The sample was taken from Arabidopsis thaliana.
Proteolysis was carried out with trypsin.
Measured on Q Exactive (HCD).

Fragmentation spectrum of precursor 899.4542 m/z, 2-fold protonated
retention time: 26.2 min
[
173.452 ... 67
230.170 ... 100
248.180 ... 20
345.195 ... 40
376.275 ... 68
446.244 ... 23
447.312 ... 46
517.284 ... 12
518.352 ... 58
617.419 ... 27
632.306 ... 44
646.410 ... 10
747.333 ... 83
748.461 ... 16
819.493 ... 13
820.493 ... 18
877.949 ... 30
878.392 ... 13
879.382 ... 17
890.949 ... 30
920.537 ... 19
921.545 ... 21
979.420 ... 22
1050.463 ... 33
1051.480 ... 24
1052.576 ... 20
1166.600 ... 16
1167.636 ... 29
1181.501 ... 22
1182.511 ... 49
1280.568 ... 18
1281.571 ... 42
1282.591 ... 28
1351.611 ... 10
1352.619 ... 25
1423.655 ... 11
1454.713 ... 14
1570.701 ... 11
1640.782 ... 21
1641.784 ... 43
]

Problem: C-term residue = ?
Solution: The residue is lysine (K).

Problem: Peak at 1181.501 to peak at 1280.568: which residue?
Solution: The separation is 99.067, consistent with valine (V) at residue mass 99.068.

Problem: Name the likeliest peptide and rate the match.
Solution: (tmt)-DTADDMTAMVAAK(tmt)
Estimated confidence: 0.90

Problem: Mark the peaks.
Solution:
m/z 376.275: y1
m/z 447.312: y2
m/z 518.352: y3
m/z 617.419: y4
m/z 748.461: y5
m/z 819.493: y6
m/z 920.537: y7
m/z 1166.600: y9
m/z 345.195: b1
m/z 446.244: b2
m/z 517.284: b3
m/z 632.306: b4
m/z 747.333: b5
m/z 878.392: b6
m/z 979.420: b7
m/z 1050.463: b8
m/z 1181.501: b9
m/z 1280.568: b10
m/z 1351.611: b11
m/z 890.949: precursor-NH3^2+
m/z 230.170: tag ion
m/z 921.545: y7 13C

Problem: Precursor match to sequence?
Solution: Compared with the calculated m/z (899.4600), the error amounts to -6.4 ppm.